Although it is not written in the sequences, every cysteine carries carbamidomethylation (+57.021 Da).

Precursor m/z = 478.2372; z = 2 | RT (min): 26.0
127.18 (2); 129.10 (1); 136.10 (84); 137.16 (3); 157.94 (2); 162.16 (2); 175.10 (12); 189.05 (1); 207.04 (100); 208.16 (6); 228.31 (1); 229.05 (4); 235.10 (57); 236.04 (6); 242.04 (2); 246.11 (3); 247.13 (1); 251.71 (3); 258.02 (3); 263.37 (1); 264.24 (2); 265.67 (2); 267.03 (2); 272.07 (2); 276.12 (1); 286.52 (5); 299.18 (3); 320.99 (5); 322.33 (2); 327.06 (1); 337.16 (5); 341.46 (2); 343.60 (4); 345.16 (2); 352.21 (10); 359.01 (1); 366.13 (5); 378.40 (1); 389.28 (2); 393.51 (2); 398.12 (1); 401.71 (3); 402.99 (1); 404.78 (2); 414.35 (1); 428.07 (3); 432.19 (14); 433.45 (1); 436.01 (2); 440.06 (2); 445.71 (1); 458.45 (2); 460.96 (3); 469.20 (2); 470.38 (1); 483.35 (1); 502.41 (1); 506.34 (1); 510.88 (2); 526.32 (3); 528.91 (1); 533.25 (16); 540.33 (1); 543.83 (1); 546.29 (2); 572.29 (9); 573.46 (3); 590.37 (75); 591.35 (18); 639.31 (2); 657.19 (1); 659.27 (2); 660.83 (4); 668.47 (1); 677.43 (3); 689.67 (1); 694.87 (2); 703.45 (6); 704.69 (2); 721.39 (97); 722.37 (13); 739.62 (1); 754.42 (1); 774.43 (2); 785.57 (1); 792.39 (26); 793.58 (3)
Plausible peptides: {"YAMGTSVAR": "99%"}
Formula: C40H66N12O13S
Mass error: +0.6 ppm
Matched intensity: 67%
Bond coverage: 8 of 8
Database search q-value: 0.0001
Source protein: Pyruvate dehydrogenase E1 component subunit alpha (pdhA, A0AAX3W968)
Protein positions: 201-209
Organism: Methylorubrum extorquens
Measured neutral mass: 954.460 Da
Stretches of unproven order: none
Fragment matches:
- y1, 175.10
- y2, 246.11
- y3, 345.16
- y4, 432.19
- y5, 533.25
- y6, 590.37
- y7, 721.39
- y8, 792.39
- b2, 235.10
- b3, 366.13
- y6-H2O, 572.29
- y7-H2O 2+, 352.21
- y8-H2O, 774.43
- a2, 207.04
- y6-H2O isotope, 573.46
- y6 isotope, 591.35
- y7 isotope, 722.37
- y8 isotope, 793.58

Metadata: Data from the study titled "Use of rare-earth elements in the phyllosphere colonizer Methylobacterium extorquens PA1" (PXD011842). The sample analysed here came from Methylorubrum extorquens PA1. Experimental condition: strain: PA1; material: bacterial cells; setting: in planta (Arabidopsis thaliana phyllosphere). The digesting enzyme was trypsin. Run on Orbitrap Fusion, fragmented with HCD. MS2 resolution: low (0.5 m/z tolerance).